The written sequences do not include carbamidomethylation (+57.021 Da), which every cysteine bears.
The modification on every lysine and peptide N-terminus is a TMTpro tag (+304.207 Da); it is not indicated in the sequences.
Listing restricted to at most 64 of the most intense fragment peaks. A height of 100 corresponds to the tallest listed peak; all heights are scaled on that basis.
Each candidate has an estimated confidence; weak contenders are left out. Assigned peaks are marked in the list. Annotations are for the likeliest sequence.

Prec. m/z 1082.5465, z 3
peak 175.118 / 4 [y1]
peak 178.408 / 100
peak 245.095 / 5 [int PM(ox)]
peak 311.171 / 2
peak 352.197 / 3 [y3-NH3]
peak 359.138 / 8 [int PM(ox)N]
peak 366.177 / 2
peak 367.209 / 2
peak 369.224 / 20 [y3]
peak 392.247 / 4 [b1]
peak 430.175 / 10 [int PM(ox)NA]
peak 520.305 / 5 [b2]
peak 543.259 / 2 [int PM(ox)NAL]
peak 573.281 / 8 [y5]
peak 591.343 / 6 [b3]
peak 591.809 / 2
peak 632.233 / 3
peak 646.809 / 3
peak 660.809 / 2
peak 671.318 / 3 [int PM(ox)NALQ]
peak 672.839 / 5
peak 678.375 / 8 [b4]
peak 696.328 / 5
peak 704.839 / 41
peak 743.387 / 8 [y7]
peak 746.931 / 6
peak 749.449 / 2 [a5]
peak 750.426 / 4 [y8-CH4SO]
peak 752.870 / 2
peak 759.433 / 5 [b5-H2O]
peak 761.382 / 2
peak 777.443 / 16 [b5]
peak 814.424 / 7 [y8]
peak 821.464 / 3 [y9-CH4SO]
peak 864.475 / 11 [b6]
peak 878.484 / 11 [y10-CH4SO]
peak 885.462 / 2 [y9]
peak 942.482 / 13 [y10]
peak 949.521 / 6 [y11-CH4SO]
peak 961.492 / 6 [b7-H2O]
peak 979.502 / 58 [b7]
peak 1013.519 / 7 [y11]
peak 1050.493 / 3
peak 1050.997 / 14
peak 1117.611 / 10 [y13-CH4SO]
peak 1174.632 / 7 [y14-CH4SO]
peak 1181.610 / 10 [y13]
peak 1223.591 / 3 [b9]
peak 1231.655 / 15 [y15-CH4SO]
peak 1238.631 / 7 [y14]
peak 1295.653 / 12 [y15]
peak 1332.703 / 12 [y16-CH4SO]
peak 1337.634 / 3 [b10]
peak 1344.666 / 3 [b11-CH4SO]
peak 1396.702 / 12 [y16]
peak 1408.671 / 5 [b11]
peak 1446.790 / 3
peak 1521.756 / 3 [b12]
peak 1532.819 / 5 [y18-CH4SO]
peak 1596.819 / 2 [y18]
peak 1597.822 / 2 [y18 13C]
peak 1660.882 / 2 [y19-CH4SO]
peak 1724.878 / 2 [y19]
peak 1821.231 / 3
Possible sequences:
1) SQASVSDPM(ox)NALQSLTGGPAAGAAGIGM(ox)PPR (99%)
PTMs: oxidation on M9 and oxidation on M28; Molecular formula: C129[13C]7H226N38[15N]2O47S2; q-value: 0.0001; Protein match: Mediator of RNA polymerase II transcription subunit 15 (MED15, Q96RN5); Protein's organism: Homo sapiens; Precursor neutral mass: 3244.618 Da; Order not shown by the fragments: P8-M9, S14-L15, P19-A20, G25-I26, G27-M28

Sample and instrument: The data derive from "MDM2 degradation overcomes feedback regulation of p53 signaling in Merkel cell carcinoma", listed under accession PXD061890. Species sampled: Homo sapiens. Enzyme used for proteolysis: trypsin. Acquired on Orbitrap Fusion Lumos with HCD.